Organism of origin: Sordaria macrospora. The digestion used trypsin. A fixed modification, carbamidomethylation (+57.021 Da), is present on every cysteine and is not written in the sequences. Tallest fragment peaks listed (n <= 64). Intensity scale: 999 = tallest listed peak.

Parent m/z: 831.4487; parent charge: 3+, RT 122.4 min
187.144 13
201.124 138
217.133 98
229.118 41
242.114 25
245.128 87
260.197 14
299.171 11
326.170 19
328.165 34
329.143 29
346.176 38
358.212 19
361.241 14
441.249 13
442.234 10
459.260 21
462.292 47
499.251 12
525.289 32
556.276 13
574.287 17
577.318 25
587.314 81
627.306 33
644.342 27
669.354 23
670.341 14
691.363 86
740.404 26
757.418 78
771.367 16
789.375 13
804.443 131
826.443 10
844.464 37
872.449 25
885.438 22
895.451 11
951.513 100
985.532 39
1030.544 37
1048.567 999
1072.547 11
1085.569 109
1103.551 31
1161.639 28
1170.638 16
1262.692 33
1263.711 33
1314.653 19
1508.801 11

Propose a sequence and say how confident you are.
  DLPFTLQGLSSATLPFLNDTTLK (prob. 0.99)

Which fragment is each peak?
260.20  y2
361.24  y3
462.29  y4
577.32  y5
691.36  y6
804.44  y7
951.51  y8
1048.57  y9
1161.64  y10
1262.69  y11
229.12  b2
326.17  b3
574.29  b5
872.45  b8
985.53  b9
1030.54  y9-H2O
556.28  b5-H2O
669.35  b6-H2O
1314.65  b13-NH3
201.12  a2
217.13  internal-PF-CO
245.13  internal-PF
299.17  internal-LQG
328.17  internal-PFT-H2O
346.18  internal-PFT
358.21  internal-LPF
459.26  internal-LPFT
587.31  internal-PFTLQ
644.34  internal-PFTLQG

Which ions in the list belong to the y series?
y2, y3, y4, y5, y6, y7, y8, y9, y10 and y11.